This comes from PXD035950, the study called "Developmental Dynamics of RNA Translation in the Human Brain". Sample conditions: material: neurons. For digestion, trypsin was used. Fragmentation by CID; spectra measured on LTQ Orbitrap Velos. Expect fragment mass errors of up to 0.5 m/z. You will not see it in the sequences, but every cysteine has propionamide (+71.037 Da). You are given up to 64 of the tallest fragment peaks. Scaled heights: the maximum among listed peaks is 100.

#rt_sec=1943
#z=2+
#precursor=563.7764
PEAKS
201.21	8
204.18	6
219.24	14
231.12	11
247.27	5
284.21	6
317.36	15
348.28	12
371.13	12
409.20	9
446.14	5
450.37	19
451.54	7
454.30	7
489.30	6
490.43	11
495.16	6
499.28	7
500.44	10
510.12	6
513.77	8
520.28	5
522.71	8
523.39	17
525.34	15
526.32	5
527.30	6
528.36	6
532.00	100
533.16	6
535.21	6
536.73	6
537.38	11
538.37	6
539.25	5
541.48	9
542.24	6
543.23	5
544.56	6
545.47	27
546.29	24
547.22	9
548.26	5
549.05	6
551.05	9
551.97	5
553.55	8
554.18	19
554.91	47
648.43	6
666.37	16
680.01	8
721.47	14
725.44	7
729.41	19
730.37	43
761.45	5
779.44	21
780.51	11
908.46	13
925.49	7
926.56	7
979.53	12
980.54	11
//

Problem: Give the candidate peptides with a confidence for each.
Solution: M[+15.9949]AEIEKFDK (high)

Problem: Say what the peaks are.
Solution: 554.91 (p-H2O 2+), 779.44 (y6), 666.37 (y5), 219.24 (b2), 908.46 (y7), 348.28 (b3), 979.53 (y8), 537.38 (y4), 780.51 (y6 isotope), 980.54 (b8), 490.43 (y8 2+), 409.20 (y3), 201.21 (b2-H2O), 648.43 (y5-H2O), 761.45 (y6-H2O), 520.28 (y4-NH3)

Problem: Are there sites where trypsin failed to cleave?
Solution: Number missed: 1, directly after K6.

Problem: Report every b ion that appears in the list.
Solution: b2, b3 and b8.

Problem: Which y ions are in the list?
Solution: y3, y4, y5, y6, y7 and y8.

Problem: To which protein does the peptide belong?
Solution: Thymosin beta-4, Y-chromosomal (TMSB4Y, O14604), residues 7 to 15 (shared; other genes: 1).